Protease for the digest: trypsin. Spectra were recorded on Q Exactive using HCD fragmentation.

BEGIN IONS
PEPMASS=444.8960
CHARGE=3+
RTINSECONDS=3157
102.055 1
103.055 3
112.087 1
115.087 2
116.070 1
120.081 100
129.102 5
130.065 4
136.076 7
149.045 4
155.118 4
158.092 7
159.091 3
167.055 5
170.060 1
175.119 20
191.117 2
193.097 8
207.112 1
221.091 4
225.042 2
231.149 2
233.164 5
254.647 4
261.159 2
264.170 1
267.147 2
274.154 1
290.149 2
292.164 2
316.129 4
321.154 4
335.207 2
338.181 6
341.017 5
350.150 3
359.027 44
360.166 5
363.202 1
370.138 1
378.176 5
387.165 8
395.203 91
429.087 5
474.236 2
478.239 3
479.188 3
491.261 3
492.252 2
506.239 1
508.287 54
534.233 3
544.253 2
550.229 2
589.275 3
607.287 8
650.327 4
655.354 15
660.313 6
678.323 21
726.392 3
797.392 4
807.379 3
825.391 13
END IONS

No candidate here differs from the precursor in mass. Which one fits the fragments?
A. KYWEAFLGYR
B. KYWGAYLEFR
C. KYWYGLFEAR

Choice A, KYWEAFLGYR.

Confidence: secure, 99%
Fragment matches: imm. E 102.055; imm. R-NH3 112.087; imm. F 120.081; imm. Y 136.076; y1-NH3 158.092; imm. W 159.091; y1 175.119; internal GY-CO 193.097; internal GY 221.091; internal FL-CO 233.164; y4 2+ 254.647; internal FL 261.159; a2 264.170; b2-H2O 274.154; b2 292.164; internal WE 316.129; y2-NH3 321.154; y2 338.181; internal YW 350.150; y3-NH3 378.176; internal WEA 387.165; y3 395.203; b3 478.239; internal YWE 479.188; y4-NH3 491.261; y4 508.287; internal WEAF 534.233; internal YWEA 550.229; b4-H2O 589.275; b4 607.287; a5 650.327; y5 655.354; b5-H2O 660.313; b5 678.323; y6 726.392; a6 797.392; b6-H2O 807.379; b6 825.391